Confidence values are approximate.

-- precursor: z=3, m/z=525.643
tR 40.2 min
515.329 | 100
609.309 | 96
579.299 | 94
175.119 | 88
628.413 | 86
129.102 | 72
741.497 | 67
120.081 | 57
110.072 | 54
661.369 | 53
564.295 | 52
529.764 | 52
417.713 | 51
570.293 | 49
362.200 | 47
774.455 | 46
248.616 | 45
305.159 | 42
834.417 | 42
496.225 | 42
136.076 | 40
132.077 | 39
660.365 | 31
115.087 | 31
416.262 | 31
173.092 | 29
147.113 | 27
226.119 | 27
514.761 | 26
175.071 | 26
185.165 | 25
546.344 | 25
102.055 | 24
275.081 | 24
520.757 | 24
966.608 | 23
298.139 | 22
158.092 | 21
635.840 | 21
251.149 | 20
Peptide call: IHRSDPQLIVQLR
How sure: confident, 99%
Formula: C69H119N23O19
Calculated monoisotopic mass: 1573.9053 Da
Taxon: Homo sapiens
Residues the ladder does not order: I1-H2, R3-D5, P6-Q7, Q11-L12
Explained peaks:
| m/z | ion |
|---|---|
| 110.072 | imm H |
| 158.092 | y1-NH3 |
| 175.119 | y1 |
| 226.119 | int PQ |
| 251.149 | b2 |
| 305.159 | b5(2+) |
| 416.262 | y3 |
| 417.713 | b7(2+) |
| 496.225 | int HRSD |
| 515.329 | y4 |
| 609.309 | b5 |
| 628.413 | y5 |
| 741.497 | y6 |
| 834.417 | b7 |
| 966.608 | y8 |

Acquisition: Organism: Homo sapiens. Digestion enzyme: trypsin. The experiment used HCD for fragmentation.